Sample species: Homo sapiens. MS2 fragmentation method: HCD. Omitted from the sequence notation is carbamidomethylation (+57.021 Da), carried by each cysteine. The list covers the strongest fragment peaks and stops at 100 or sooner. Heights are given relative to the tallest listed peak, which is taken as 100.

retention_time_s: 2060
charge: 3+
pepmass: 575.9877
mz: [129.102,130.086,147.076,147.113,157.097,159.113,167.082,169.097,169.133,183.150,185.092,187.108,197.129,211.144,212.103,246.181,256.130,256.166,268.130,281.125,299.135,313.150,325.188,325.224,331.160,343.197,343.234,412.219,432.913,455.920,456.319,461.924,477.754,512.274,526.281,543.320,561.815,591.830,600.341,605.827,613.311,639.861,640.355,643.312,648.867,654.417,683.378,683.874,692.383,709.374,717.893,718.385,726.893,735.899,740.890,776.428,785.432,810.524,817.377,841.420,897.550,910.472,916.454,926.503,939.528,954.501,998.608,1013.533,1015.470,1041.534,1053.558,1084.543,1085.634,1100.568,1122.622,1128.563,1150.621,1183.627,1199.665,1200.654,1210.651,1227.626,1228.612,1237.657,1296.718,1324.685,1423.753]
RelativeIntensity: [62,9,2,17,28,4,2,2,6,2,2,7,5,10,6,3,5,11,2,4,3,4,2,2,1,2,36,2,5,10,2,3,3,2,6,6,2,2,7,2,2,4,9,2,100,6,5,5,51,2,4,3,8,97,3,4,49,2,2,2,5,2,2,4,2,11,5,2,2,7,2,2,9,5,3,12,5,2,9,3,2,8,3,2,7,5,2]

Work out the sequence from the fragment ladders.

Precursor m/z 575.9877, charge 3+, neutral mass 1724.941 Da.

y ladder as read from the C-terminus, with water plus a proton (19.018) as the base:
y1 147.113: +128.095 = K
y2 246.181: +99.068 = V
y3 343.234: +97.053 = P
y4 456.319: +113.085 = L/I
y6 654.417: +198.098 = a gap, perhaps P + T
y7 810.524: +156.107 = R
y8 897.550: +87.026 = S
y9 998.608: +101.058 = T
y10 1085.634: +87.026 = S
y11 1199.665: +114.031 = N
y12 1296.718: +97.053 = P
Last y -> MH+ (whole peptide): 429.23 = unidentified residues

From the N-terminus, the b series, with one proton (1.007) as its origin:
b? 157.097: +156.090 = a gap, perhaps R, or G + V
b? 256.166: +99.069 = V
b? 343.197: +87.031 = S

b 343.197 plus y 1296.718 differs from the neutral mass plus two protons by 87.04 = S

So far the sequence reads <156.090>VSSPNSTSR<198.098>LPVK, with masses in place of the unread parts. Read L as L or I.

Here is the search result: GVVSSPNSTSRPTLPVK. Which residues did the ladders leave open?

GV accounts for the 156.090 gap (calc. 156.090).
PT accounts for the 198.098 gap (calc. 198.100).
Whole peptide: calculated 1724.942 Da, measured 1724.941.

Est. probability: 99%
Fragment ions:
a(2) 129.102
y(1)-17 130.086
y(1) 147.113
b(2) 157.097
internal VS-28 159.113
internal SP-18 167.082
internal VS-18 169.097
internal PV-28 169.133
internal LP-28 183.150
internal SP 185.092
internal VS 187.108
internal PV 197.129
internal LP 211.144
internal PN 212.103
y(2) 246.181
b(3) 256.166
internal SPN-18 281.125
internal SPN 299.135
b(4)-18 325.188
y(3)-18 325.224
b(4) 343.197
y(3) 343.234
b(5)-18 412.219
y(4) 456.319
y(10)^2 543.320
y(11)-17^2 591.830
y(11)^2 600.341
y(12)-18^2 639.861
y(12)-17^2 640.355
internal PNSTSR 643.312
y(12)^2 648.867
y(6) 654.417
y(13)-18^2 683.378
y(13)-17^2 683.874
y(13)^2 692.383
y(14)-18^2 726.893
y(14)^2 735.899
b(15)^2 740.890
y(15)-18^2 776.428
y(15)^2 785.432
y(7) 810.524
y(8) 897.550
y(9) 998.608
y(10) 1085.634
y(11) 1199.665
y(12) 1296.718